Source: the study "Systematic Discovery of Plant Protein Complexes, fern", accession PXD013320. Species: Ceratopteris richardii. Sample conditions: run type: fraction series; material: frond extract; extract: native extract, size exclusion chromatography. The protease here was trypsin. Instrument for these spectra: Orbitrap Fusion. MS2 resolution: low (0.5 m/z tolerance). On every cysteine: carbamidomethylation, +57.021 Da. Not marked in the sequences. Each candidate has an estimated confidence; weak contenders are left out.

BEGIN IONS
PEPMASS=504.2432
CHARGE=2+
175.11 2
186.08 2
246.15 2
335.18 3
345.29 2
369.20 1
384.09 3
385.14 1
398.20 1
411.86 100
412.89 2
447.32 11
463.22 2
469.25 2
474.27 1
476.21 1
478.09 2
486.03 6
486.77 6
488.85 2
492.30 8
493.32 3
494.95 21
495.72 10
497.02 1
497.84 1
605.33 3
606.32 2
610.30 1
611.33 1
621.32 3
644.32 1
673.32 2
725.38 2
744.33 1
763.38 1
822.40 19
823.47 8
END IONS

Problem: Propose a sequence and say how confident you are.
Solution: GGAPDFQSTK
P(correct): 99%

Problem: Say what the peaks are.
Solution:
186.08,b3
335.18,y3
398.20,b5
411.86,y7(2+)
447.32,y8(2+)
494.95,precursor-H2O(2+)
673.32,b7
822.40,y7
823.47,y7+i

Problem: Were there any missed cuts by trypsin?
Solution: The peptide contains none.

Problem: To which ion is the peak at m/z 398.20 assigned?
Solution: m/z: 398.20 | Ion: b5 | Description: the first 5 residues (GGAPD), charge 1+

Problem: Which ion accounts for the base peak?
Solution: Peak m/z 411.86 -> y7(2+): the last 7 residues (PDFQSTK), charge 2+.

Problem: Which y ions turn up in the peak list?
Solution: y3, y7 and y8.